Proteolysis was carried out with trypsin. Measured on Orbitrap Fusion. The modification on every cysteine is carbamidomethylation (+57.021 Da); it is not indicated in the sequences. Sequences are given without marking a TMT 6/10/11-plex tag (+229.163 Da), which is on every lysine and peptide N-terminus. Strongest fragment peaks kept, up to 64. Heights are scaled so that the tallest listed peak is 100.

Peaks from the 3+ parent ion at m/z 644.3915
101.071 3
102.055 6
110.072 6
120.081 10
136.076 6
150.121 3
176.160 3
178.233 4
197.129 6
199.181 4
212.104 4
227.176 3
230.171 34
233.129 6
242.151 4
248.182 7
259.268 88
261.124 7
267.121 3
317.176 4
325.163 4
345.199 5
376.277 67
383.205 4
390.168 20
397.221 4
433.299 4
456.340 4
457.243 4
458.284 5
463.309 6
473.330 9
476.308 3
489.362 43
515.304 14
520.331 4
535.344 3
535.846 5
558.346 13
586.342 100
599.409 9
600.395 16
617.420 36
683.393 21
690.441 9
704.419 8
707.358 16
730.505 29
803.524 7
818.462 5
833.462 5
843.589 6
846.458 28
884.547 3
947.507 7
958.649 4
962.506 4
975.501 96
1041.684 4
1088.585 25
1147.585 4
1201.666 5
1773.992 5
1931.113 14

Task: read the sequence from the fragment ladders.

The precursor ion (m/z 644.3915, charge 3+) has a neutral mass of 1930.153 Da.

y series, C-terminal residue first, counted from water plus a proton (19.018):
y1 376.277: +357.259 = K(+229.16)
y2 489.362: +113.085 = L/I
y3 617.420: +128.058 = Q
y4 730.505: +113.085 = L/I
y5 843.589: +113.084 = L/I
Step from the final y ion to the whole peptide (MH+): 1087.57 = an unread stretch

b series read N-terminus first; origin at a proton (1.007):
b1 345.199: +344.192 = maybe D, after taking off the terminal +229.16
b2 458.284: +113.085 = L/I
b3 515.304: +57.020 = G
b4 586.342: +71.038 = A
b5 683.393: +97.051 = P
b6 846.458: +163.065 = Y
b7 975.501: +129.043 = E
b8 1088.585: +113.084 = L/I
b9 1201.666: +113.081 = L/I

These steps get as far as {344.192}LGAPYELLLQLK, leaving the gaps open. Any L could be I.

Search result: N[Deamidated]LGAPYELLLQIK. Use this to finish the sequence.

[TMT6plex]-N[Deamidated] weighs 344.190, for the gap of 344.192.
Total: 1930.154 Da calculated, 1930.153 Da from the precursor.

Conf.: high
Annotation: 101.071 -> immonium Q | 102.055 -> immonium E | 136.076 -> immonium Y | 199.181 -> internal-LL-CO | 227.176 -> internal-LL | 230.171 -> whole tag | 233.129 -> internal-PY-CO | 242.151 -> internal-LQ | 261.124 -> internal-PY | 345.199 -> b1 | 376.277 -> y1 | 390.168 -> internal-PYE | 458.284 -> b2 | 489.362 -> y2 | 515.304 -> b3 | 558.346 -> a4 | 586.342 -> b4 | 599.409 -> y3-H2O | 600.395 -> y3-NH3 | 617.420 -> y3 | 683.393 -> b5 | 730.505 -> y4 | 818.462 -> a6 | 843.589 -> y5 | 846.458 -> b6 | 947.507 -> a7 | 975.501 -> b7 | 1088.585 -> b8 | 1201.666 -> b9